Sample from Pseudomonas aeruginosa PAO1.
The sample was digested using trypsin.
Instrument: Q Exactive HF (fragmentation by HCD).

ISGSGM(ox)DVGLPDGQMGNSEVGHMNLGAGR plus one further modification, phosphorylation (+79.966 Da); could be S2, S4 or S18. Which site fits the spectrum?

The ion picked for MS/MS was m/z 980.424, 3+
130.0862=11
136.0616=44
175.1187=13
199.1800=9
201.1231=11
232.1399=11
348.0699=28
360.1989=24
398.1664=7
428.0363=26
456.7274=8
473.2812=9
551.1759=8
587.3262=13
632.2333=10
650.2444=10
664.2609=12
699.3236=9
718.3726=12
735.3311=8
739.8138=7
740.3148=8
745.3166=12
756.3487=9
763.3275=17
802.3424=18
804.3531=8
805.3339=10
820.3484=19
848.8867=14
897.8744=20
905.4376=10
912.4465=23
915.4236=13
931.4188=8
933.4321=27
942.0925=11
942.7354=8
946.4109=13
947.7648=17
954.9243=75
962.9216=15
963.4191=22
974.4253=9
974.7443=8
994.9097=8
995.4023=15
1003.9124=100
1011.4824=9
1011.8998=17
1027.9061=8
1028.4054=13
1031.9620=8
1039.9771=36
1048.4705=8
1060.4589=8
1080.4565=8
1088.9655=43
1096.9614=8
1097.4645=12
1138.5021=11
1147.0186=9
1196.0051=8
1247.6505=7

The modification is placed on S18, which gives ISGSGM(ox)DVGLPDGQMGNS(ph)EVGHMNLGAGR. What is seen for b10 at 933.4321, y19^2+ at 1003.9124 and y21^2+ at 1088.9655 fits S18 and does not fit S4. b10 at 933.4321, y19^2+ at 1003.9124 and y21^2+ at 1088.9655 can be matched with the modification on S18, but not with it on S2.

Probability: 99%
Ion assignments:
y1: 175.1187
b2: 201.1231
y2: 232.1399
y4: 360.1989
PDGQ internal: 398.1664
y9^2+: 456.7274
y5: 473.2812
y6: 587.3262
b7: 664.2609
y7: 718.3726
a8: 735.3311
y14^2+: 739.8138
y14^2+ isotope: 740.3148
b8-H2O: 745.3166
y15-H3PO4^2+: 756.3487
b8: 763.3275
b9-H2O: 802.3424
y15^2+: 805.3339
b9: 820.3484
y17-H3PO4^2+: 848.8867
y17^2+: 897.8744
a10: 905.4376
y9: 912.4465
b10-H2O: 915.4236
b10: 933.4321
p-H3PO4^3+: 947.7648
y19-H3PO4^2+: 954.9243
p-H2O^3+: 974.4253
p-NH3^3+: 974.7443
y19-H2O^2+: 994.9097
y19-NH3^2+: 995.4023
y19^2+: 1003.9124
y21-H3PO4^2+: 1039.9771
y20^2+: 1060.4589
y21-NH3^2+: 1080.4565
y21^2+: 1088.9655
y22^2+: 1138.5021
y23-H3PO4^2+: 1147.0186
y23^2+: 1196.0051